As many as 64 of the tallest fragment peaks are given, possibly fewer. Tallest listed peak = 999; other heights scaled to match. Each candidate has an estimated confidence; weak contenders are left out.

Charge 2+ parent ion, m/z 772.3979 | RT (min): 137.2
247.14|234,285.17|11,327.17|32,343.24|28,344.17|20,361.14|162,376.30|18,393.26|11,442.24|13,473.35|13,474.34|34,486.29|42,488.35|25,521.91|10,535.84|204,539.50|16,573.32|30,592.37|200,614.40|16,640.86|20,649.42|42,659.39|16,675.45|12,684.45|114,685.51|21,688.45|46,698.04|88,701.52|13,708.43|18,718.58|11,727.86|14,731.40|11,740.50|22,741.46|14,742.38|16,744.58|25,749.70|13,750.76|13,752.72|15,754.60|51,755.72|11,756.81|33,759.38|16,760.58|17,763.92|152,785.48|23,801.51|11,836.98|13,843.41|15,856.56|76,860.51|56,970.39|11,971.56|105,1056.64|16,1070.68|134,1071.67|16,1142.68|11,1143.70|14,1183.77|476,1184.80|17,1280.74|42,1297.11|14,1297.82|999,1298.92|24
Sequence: (tmt)-EEPVTADVINPM
Reliability: 99%
Chemical formula: C64[13C]4H111N14[15N]O23S | Theoretical neutral mass: 1542.7802 Da | Mass error: +0.6 ppm | Share of listed intensity explained: 66% | Bonds covered: 8 of 11 | Protein's organism: Homo sapiens | Measured neutral mass: 1542.781 Da | Order not fixed by the main ion series: E1-E2, P3-V4, P11-M12
Ion assignments: y2 = 247.14, y3 = 361.14, y4 = 474.34, y5 = 573.32, y6 = 688.45, y8 = 860.51, b2 = 488.35, b4 = 684.45, b5 = 785.48, b6 = 856.56, b7 = 971.56, b8 = 1070.68, b9 = 1183.77, b10 = 1297.82, y3-H2O = 343.24, b10-NH3 = 1280.74, b4 13C = 685.51, b8 13C = 1071.67, b9 13C = 1184.80, b10 13C = 1298.92

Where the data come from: Species of origin: Homo sapiens. Sample details: run type: fraction series; strain: Jurkat; material: cells; health: T-cell acute lymphoblastic leukemia cell line; time: 4 hours; tmt channels: vehicle (DMSO) x3, ALV1 1 µM, ALV2 1 µM; fraction: 14. Protease: trypsin. Instrument: Orbitrap Fusion Lumos, CID. The fragment scans are low resolution (about ±0.5 m/z).